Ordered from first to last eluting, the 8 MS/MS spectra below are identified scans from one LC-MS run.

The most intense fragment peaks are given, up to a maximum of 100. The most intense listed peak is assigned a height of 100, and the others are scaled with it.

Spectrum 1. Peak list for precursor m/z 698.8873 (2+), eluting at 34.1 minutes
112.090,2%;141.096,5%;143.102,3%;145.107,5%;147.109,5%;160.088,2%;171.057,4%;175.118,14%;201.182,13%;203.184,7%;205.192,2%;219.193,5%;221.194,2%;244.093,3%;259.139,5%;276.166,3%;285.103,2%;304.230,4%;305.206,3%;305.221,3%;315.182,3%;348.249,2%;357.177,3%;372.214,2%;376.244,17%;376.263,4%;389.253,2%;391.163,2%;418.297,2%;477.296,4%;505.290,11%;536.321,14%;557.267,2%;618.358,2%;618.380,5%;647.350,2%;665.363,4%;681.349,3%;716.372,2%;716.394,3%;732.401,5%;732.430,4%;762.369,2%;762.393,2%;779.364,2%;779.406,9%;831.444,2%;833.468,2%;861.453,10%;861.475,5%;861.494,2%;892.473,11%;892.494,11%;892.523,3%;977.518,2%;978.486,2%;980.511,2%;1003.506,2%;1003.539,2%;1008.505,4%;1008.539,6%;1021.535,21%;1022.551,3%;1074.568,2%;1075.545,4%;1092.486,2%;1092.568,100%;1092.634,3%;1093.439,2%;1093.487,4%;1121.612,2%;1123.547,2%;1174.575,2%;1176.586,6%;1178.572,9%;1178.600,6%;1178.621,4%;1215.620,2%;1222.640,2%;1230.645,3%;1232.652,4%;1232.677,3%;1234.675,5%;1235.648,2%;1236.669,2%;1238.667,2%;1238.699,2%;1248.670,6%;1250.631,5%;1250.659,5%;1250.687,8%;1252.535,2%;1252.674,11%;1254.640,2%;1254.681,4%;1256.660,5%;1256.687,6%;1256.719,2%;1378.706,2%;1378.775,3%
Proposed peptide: (itraq8)-AELNEFLTR
Estimated confidence: confident
Assignments: 175.12 (y1), 259.14 (y2-17), 276.17 (y2), 348.25 (a1), 357.18 (internal-ELN), 376.24 (b1), 389.25 (y3), 391.16 (internal-NEF), 477.30 (a2), 505.29 (b2), 536.32 (y4), 618.38 (b3), 647.35 (y5-18), 665.36 (y5), 732.43 (b4), 762.37 (y6-17), 779.41 (y6), 833.47 (a5), 861.45 (b5), 892.49 (y7), 1003.51 (y8-18), 1008.54 (b6), 1021.54 (y8), 1121.61 (b7), 1222.64 (b8)

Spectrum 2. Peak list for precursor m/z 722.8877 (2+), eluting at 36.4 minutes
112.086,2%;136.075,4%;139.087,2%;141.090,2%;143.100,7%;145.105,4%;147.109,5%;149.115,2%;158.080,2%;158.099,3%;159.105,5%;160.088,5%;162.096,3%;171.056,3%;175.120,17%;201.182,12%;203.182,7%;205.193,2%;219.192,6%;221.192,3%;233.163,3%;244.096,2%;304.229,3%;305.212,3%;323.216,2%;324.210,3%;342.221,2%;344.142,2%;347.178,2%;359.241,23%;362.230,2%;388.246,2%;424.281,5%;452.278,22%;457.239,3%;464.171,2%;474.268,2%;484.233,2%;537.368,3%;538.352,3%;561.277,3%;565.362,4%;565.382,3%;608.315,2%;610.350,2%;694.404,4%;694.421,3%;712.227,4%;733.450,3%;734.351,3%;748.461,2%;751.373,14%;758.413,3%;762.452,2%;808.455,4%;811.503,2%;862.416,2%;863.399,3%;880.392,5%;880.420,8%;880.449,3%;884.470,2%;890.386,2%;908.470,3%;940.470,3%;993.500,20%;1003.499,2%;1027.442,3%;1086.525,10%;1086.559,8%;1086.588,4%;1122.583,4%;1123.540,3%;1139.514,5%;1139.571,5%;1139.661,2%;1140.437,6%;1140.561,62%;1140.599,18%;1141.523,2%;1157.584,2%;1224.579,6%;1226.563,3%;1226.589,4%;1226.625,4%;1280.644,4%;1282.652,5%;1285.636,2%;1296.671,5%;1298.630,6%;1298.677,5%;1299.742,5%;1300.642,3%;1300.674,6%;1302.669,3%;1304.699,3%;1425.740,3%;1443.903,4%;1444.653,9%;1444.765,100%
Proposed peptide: (itraq8)-FLENYDAIR
Estimated confidence: confident
Assignments: 112.09 (imm. R-17), 136.08 (imm. Y), 175.12 (y1), 305.21 (intact tag), 359.24 (y3), 424.28 (a1), 452.28 (b1), 457.24 (y4-17), 474.27 (y4), 537.37 (a2), 565.36 (b2), 694.40 (b3), 734.35 (y6-17), 751.37 (y6), 808.46 (b4), 862.42 (y7-18), 863.40 (y7-17), 880.42 (y7), 993.50 (y8), 1086.53 (b6), 1139.57 (b7-18), 1140.56 (b7-17), 1157.58 (b7), 1444.77 (prec)

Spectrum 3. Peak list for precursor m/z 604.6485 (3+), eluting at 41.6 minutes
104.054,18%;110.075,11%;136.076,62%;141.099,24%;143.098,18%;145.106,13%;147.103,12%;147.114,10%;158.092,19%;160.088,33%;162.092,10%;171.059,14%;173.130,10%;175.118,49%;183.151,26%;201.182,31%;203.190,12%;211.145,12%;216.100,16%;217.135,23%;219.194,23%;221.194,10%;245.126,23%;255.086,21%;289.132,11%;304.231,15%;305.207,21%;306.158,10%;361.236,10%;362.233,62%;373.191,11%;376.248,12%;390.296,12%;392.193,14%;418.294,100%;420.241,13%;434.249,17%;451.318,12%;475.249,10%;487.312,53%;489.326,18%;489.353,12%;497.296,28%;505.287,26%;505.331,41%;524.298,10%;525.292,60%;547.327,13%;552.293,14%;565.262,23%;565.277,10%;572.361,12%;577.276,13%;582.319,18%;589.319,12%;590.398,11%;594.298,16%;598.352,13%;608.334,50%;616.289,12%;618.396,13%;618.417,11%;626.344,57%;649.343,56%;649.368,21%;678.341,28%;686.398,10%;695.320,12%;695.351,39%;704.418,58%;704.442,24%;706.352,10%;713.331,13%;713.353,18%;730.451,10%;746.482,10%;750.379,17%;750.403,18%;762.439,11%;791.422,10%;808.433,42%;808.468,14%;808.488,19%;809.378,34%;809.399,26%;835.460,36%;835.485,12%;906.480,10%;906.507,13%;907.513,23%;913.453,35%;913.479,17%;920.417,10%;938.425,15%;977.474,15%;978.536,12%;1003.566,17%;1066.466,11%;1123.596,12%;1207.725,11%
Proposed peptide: (itraq8)-LSLQQEMLMQMR
Estimated confidence: confident
Assignments: 104.05 (imm. M), 158.09 (y1-17), 175.12 (y1), 289.13 (y2-17), 306.16 (y2), 373.19 (internal-LMQ), 390.30 (a1), 418.29 (b1), 487.31 (b2-18), 505.33 (b2), 565.26 (y4), 618.42 (b3), 678.34 (y5), 746.48 (b4), 809.38 (y6), 906.48 (prec^2+), 920.42 (y7-18), 938.43 (y7), 1003.57 (b6), 1066.47 (y8)

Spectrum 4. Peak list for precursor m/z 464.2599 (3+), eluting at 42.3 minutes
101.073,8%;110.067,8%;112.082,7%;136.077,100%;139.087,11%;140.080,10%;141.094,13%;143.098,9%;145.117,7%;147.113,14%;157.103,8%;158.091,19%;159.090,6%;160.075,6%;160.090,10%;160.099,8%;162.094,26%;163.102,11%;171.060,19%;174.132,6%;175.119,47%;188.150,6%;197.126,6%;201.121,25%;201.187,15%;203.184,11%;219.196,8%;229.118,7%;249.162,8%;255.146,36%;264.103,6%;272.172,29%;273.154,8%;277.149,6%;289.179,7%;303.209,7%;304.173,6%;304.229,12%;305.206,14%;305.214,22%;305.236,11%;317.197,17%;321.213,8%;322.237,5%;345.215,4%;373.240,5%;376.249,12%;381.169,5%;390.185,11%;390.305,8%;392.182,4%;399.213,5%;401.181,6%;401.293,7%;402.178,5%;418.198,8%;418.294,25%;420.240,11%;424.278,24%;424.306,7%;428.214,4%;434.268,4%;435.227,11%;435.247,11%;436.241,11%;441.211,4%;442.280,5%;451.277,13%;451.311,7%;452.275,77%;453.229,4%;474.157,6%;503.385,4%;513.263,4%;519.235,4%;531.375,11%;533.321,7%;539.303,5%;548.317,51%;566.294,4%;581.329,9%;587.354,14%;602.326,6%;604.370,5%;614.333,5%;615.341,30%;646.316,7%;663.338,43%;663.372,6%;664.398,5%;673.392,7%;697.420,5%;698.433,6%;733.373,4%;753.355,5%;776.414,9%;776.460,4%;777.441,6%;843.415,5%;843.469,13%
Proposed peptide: (itraq8)-FYLDLYPR
Estimated confidence: confident
Assignments: 136.08 (imm. Y), 158.09 (y1-17), 175.12 (y1), 201.12 (internal-LD-28), 229.12 (internal-LD), 255.15 (y2-17), 272.17 (y2), 305.21 (intact tag), 392.18 (internal-YLD), 424.28 (a1), 435.23 (y3), 452.28 (b1), 548.32 (y4), 587.35 (a2), 615.34 (b2), 646.32 (y5-17), 663.34 (y5), 843.47 (b4)

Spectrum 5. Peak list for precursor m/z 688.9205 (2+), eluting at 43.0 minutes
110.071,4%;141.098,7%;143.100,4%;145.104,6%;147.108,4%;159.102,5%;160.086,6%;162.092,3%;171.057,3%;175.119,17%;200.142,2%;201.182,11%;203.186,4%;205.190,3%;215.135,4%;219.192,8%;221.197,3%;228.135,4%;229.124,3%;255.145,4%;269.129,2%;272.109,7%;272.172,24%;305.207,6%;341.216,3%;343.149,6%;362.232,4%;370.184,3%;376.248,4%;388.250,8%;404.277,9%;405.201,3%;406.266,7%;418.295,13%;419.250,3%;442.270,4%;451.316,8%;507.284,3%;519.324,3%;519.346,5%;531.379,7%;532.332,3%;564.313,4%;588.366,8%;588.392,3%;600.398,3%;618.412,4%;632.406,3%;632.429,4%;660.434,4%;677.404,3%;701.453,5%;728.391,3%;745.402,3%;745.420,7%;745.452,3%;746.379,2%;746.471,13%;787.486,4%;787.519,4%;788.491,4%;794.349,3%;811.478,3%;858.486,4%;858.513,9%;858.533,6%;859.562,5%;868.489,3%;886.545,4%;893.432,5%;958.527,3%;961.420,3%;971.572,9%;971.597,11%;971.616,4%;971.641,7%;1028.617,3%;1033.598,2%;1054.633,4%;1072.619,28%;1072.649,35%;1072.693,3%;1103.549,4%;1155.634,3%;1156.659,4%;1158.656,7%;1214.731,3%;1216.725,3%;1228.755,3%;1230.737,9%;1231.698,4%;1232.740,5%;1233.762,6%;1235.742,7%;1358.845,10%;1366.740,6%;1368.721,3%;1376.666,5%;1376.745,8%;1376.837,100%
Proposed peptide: (itraq8)-TLINILTER
Estimated confidence: fairly confident
Assignments: 175.12 (y1), 405.20 (y3), 406.27 (b1), 519.35 (b2), 632.43 (b3), 728.39 (y6-17), 745.42 (y6), 746.47 (b4), 858.51 (y7), 859.56 (b5), 971.60 (y8), 1376.84 (prec)

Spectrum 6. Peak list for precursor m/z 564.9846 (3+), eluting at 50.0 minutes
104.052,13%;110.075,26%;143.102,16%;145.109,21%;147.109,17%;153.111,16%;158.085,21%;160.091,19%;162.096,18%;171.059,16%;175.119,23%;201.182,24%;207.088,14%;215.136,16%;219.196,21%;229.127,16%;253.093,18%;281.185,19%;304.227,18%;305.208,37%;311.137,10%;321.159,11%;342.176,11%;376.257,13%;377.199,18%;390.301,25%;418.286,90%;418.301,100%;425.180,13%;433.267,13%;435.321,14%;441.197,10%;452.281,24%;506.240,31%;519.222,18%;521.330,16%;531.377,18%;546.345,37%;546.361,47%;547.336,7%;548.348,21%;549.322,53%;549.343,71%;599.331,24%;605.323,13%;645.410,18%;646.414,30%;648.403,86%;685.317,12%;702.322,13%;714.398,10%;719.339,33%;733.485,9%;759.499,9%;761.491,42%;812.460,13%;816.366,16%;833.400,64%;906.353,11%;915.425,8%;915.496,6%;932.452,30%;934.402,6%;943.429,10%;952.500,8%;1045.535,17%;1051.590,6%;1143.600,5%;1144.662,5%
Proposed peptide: (itraq8)-LMVLVNNVEMAR
Estimated confidence: confident
Assignments: 104.05 (imm. M), 175.12 (y1), 229.13 (y2-17), 377.20 (y3), 390.30 (a1), 418.30 (b1), 506.24 (y4), 549.34 (b2), 648.40 (b3), 702.32 (y6-17), 719.34 (y6), 761.49 (b4), 816.37 (y7-17), 833.40 (y7), 915.43 (y8-17), 932.45 (y8), 1045.54 (y9)

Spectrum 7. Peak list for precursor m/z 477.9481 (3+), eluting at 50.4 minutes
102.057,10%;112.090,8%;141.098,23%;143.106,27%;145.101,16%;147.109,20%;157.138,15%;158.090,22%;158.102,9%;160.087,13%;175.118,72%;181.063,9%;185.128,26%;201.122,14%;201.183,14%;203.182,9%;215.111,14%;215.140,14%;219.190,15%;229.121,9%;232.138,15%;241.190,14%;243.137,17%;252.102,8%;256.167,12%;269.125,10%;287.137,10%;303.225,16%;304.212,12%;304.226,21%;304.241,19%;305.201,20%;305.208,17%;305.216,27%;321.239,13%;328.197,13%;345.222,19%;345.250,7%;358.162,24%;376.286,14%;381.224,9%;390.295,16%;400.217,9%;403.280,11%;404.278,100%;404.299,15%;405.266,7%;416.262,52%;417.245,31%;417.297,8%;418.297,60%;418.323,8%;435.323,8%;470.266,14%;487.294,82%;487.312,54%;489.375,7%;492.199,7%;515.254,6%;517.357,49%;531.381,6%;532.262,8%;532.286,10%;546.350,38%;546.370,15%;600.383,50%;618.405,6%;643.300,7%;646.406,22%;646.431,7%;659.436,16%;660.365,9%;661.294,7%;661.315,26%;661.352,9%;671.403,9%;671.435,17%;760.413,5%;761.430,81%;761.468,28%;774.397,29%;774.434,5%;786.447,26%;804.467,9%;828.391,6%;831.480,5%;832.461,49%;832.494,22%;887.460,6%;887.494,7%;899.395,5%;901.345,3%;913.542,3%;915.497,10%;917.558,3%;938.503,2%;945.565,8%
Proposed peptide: (itraq8)-VLEDALAAIGR
Estimated confidence: fairly confident
Assignments: 158.09 (y1-17), 175.12 (y1), 185.13 (internal-AL), 215.11 (y2-17), 232.14 (y2), 256.17 (internal-ALA), 328.20 (y3-17), 345.22 (y3), 358.16 (internal-LED), 376.29 (a1), 404.28 (b1), 416.26 (y4), 470.27 (y5-17), 487.29 (y5), 489.38 (a2), 517.36 (b2), 600.38 (y6), 618.41 (a3), 646.41 (b3), 671.40 (y7), 761.43 (b4), 786.45 (y8), 804.47 (a5), 832.46 (b5), 915.50 (y9), 917.56 (a6), 945.57 (b6)
Likely also present: (itraq8)-LQLLEDLER, 3+, precursor 478.28. Ions: 417.25 (y3), 546.35 (b2), 659.44 (b3), 661.32 (y5), 774.40 (y6)

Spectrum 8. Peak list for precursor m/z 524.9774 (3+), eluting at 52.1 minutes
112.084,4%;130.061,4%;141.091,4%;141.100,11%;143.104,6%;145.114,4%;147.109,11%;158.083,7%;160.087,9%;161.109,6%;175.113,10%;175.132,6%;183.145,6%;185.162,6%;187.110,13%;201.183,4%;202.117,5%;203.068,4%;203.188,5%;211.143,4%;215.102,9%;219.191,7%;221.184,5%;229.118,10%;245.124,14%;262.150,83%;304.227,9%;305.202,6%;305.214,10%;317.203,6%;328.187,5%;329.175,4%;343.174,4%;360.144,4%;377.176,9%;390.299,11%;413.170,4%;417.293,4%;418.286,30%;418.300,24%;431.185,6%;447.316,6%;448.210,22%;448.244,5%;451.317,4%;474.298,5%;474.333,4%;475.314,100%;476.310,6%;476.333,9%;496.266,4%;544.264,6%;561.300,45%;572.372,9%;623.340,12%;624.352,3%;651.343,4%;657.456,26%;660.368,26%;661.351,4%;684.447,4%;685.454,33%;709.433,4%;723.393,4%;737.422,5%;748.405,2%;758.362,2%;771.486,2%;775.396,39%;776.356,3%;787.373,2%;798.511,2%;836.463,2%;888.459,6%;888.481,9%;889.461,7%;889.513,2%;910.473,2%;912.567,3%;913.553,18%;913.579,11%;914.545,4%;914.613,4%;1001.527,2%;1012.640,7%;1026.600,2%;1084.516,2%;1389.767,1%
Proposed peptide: (itraq8)-LGPLLDVLADSR
Estimated confidence: confident
Assignments: 187.11 (internal-DV-28), 203.07 (internal-DS), 211.14 (internal-PL), 215.10 (internal-DV), 229.12 (internal-LD), 245.12 (y2-17), 262.15 (y2), 305.21 (intact tag), 328.19 (internal-LDV), 360.14 (y3-17), 377.18 (y3), 390.30 (a1), 418.30 (b1), 431.19 (y4-17), 447.32 (a2), 448.21 (y4), 475.31 (b2), 544.26 (y5-17), 561.30 (y5), 572.37 (b3), 657.46 (a4), 660.37 (y6), 685.45 (b4), 758.36 (y7-17), 775.40 (y7), 888.48 (y8), 913.55 (b6), 1012.64 (b7)

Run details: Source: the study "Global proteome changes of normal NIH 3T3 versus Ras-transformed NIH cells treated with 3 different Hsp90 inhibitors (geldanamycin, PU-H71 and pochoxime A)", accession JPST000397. Sample source (organism): Mus musculus. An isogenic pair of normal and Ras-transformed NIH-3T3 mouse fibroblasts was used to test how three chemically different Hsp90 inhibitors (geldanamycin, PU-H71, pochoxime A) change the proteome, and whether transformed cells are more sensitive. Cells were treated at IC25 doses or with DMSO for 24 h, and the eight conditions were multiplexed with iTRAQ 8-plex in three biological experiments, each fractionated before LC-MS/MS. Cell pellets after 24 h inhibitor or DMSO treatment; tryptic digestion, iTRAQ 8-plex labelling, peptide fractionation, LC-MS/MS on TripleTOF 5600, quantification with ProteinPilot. Sample details: material: cultured fibroblast cells; time: 24 h treatment; medium: DMEM with 10% fetal bovine serum; mixed in run: normal NIH-3T3 and Ras-transformed NIH-3T3 cells treated with vehicle (DMSO), geldanamycin, PU-H71 or pochoxime A. The peptides result from digestion with trypsin. The mass spectrometer was TripleTOF 5600.